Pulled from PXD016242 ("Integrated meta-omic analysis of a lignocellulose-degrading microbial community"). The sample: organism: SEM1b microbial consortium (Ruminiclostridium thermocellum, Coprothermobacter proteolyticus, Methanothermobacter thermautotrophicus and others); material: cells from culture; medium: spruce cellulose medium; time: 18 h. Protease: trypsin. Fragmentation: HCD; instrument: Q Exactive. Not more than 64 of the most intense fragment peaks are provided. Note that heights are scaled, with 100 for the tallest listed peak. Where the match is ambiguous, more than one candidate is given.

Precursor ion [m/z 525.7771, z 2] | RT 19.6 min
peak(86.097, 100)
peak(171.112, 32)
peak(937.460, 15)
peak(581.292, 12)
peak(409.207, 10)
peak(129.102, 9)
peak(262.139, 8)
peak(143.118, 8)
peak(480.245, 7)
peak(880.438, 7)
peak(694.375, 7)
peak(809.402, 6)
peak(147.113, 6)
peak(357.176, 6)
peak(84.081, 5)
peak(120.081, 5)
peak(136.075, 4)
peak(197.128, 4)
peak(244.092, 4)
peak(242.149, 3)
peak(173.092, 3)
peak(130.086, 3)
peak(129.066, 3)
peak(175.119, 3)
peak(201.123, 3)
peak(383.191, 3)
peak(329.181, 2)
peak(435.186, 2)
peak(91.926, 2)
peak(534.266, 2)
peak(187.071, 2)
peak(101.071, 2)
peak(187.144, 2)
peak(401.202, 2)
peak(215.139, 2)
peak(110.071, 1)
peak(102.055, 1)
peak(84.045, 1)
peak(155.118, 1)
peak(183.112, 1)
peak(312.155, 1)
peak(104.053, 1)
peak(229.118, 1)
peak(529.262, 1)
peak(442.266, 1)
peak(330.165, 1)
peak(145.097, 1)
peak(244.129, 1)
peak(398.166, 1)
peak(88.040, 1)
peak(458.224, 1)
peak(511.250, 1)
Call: LGADITAFDK
Estimated probability: 0.99
Competing matches: none in contention
Molecular formula: C47H75N11O16 | Calculated monoisotopic mass: 1049.5393 Da | Precursor error: +0.3 ppm | Protein: UDP-N-acetylmuramoylalanine--D-glutamate ligase (murD, A3DE94) | Residues: 36-45 | Organism: Acetivibrio thermocellus
Ion assignments:
86.10  immonium L/I
171.11  b2
937.46  y9
581.29  y5
409.21  y3
129.10  y1-18
262.14  y2
143.12  a2
480.25  y4
880.44  y8
694.38  y6
809.40  y7
147.11  y1
357.18  b4
84.08  immonium K-17
120.08  immonium F
197.13  IT-18 internal
244.09  GAD internal
242.15  b3
173.09  TA internal
130.09  y1-17
129.07  GA internal
201.12  DI-28 internal
329.18  a4
435.19  TAFD internal
187.07  AD internal
101.07  GA-28 internal
187.14  IT-28 internal
401.20  ADIT internal
215.14  IT internal
312.16  DIT-18 internal
229.12  DI internal
330.17  DIT internal
145.10  TA-28 internal
244.13  y2-18
88.04  immonium D